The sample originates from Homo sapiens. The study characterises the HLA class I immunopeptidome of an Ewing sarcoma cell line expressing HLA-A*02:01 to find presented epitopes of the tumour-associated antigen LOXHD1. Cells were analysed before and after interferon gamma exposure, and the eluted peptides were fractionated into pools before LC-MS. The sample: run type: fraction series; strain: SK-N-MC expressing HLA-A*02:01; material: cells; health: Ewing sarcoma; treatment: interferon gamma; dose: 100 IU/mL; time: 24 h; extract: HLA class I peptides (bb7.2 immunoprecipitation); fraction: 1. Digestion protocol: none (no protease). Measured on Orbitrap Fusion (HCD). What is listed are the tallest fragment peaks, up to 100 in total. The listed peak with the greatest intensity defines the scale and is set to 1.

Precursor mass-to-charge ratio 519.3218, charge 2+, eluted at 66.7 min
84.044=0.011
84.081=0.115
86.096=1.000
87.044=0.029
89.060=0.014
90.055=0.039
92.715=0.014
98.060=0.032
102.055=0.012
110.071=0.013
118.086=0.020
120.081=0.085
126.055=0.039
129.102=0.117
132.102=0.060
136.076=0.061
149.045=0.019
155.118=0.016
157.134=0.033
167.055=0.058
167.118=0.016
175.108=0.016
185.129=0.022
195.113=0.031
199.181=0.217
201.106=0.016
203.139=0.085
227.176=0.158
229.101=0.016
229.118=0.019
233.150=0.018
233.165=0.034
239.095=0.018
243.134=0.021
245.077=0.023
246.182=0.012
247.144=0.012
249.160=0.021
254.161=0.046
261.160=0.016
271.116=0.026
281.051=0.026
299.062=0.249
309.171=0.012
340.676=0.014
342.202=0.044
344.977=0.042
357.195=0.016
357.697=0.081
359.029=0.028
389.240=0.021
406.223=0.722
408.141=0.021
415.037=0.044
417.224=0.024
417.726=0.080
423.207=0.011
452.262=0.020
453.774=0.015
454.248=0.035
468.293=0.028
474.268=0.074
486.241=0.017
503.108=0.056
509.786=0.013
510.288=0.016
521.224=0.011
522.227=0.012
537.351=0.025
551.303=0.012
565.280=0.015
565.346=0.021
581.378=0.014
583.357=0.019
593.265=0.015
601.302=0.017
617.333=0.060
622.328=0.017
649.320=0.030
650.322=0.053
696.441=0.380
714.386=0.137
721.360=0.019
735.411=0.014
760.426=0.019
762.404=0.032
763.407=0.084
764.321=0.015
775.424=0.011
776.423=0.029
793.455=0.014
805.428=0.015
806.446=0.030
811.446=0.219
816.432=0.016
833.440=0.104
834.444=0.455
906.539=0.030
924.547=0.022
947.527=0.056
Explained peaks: 86.096 is imm. L/I, 696.441 is y(6), 199.181 is a(2), 227.176 is b(2), 132.102 is y(1), 342.202 is b(3), 906.539 is b(8), 776.423 is b(7)-NH3, 468.293 is internal-RPTI, 924.547 is y(8), 565.346 is internal-PRPTI, 452.262 is internal-PRPT, 453.774 is b(8)++, 793.455 is b(7), 581.378 is y(5)-H2O
Match: ILDPRPTII (0.80); else none of these (0.20)